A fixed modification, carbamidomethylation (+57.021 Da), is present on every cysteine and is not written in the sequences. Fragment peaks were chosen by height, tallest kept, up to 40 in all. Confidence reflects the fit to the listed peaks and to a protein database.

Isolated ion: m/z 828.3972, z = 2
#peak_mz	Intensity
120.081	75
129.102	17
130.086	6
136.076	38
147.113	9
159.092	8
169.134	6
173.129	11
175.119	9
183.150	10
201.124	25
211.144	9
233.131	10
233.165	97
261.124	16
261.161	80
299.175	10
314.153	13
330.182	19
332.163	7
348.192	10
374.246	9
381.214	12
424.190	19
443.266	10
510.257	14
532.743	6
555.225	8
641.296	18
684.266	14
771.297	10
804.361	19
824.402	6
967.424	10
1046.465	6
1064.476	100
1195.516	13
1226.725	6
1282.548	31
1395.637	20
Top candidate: IFLSMPYYMESFK (almost certain)
Chemical formula: C80H114N14O20S2
Monoisotopic mass: 1654.7775 Da
Backbone bonds with an ion: 10 of 12
Neutral mass: 1654.780 Da
Order not fixed by the main ion series: I1-F2, S11-F12
Ions assigned:
120.081: imm F
129.102: y1-H2O
130.086: y1-NH3
136.076: imm Y
147.113: y1
173.129: LS-CO internal
201.124: LS internal
233.131: PY-CO internal
233.165: a2
261.124: PY internal
261.161: b2
314.153: LSM-H2O internal
330.182: FLS-H2O internal
332.163: LSM internal
348.192: FLS internal
374.246: b3
381.214: y3
424.190: PYY internal
443.266: b4-H2O
510.257: y4
532.743: y8++
555.225: MPYY internal
641.296: y5
684.266: PYYME internal
804.361: y6
967.424: y7
1046.465: y8-H2O
1064.476: y8
1195.516: y9
1282.548: y10
1395.637: y11

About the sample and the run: Sample details: organism: Metallosphaera javensis; material: whole cells; treatment: none (host monoculture). Digestion: trypsin. Instrument: Orbitrap Exploris 480; fragmentation: HCD.